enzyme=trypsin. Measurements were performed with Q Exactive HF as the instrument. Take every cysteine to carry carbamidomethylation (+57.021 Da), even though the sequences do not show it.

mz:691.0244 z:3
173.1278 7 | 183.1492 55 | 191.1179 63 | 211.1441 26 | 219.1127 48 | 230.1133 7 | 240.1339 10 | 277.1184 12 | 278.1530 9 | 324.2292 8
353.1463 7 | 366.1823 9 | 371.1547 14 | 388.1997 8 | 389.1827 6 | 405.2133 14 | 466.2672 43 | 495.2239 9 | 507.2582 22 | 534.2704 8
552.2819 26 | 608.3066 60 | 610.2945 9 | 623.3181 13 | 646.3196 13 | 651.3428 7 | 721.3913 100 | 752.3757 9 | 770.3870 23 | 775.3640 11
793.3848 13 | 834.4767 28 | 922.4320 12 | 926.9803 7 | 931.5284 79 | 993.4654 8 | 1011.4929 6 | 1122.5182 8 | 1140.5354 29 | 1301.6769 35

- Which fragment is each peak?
  m/z 278.15: y2
m/z 507.26: y4
m/z 608.31: y5
m/z 721.39: y6
m/z 834.48: y7
m/z 931.53: y8
m/z 466.27: y8++
m/z 1301.68: y12
m/z 651.34: y12++
m/z 926.98: y16++
m/z 219.11: b2
m/z 366.18: b3
m/z 495.22: b4
m/z 623.32: b5
m/z 770.39: b6
m/z 1011.49: b9
m/z 1140.54: b10
m/z 388.20: y3-H2O
m/z 389.18: y3-NH3
m/z 752.38: b6-H2O
m/z 1122.52: b10-H2O
m/z 610.29: b11-H2O++
m/z 191.12: a2
m/z 183.15: PL-CO internal
m/z 211.14: PL internal
m/z 230.11: TQ internal
m/z 277.12: FE internal
m/z 324.23: PLL internal
m/z 371.15: PGSQ[+0.9840] internal
m/z 405.21: FEK internal
m/z 552.28: FEKF internal

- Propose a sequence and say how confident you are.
  FAFEKFPGSQ[+0.9840]PLLTTQMK
ID confidence: very high

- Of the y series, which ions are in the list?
  y2, y4, y5, y6, y7, y8, y12 and y16.

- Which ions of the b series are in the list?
  b2, b3, b4, b5, b6, b9 and b10.

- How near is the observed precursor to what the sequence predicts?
  We calculate m/z 691.0238, so the error is +0.9 ppm.

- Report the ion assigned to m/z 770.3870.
  m/z 770.3870 is assigned as b6, that is, the first 6 residues (FAFEKF), charge 1+.